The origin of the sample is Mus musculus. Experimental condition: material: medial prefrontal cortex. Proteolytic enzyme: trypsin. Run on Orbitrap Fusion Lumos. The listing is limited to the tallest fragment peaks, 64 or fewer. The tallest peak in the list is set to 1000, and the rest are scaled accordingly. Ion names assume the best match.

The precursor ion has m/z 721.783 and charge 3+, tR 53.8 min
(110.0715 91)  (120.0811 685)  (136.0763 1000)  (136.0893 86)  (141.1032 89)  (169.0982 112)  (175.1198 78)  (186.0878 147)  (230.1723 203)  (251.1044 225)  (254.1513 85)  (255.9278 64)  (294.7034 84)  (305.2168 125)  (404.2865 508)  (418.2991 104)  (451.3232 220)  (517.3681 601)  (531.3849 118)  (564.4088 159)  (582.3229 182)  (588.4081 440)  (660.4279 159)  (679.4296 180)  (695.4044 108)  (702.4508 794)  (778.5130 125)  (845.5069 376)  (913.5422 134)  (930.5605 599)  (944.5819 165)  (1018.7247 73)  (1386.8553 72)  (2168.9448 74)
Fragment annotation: 305.2168 [intact tag], 418.2991 [b1], 451.3232 [y1], 531.3849 [b2], 564.4088 [y2], 660.4279 [b3], 679.4296 [y3], 778.5130 [y4], 845.5069 [b5], 944.5819 [b6]
Proposed sequence: [TMTpro]-ILEGQVITGGIVDLK[TMTpro]
Reliability: 99%
Modified residues: a TMTpro tag on the N-terminus and a TMTpro tag on K15
Formula: C86[13C]14H173N19[15N]4O28
Theoretical neutral mass: 2162.3172 Da
Matched intensity: 21%
Bonds covered: 9 of 14
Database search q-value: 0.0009
Protein match: Microtubule-actin cross-linking factor 1, isoforms 1/2/3/4 (Macf1, Q9QXZ0)
Species: Mus musculus
Neutral mass: 2162.327 Da
Residues the ladder does not order: G4-Q5, I7-I11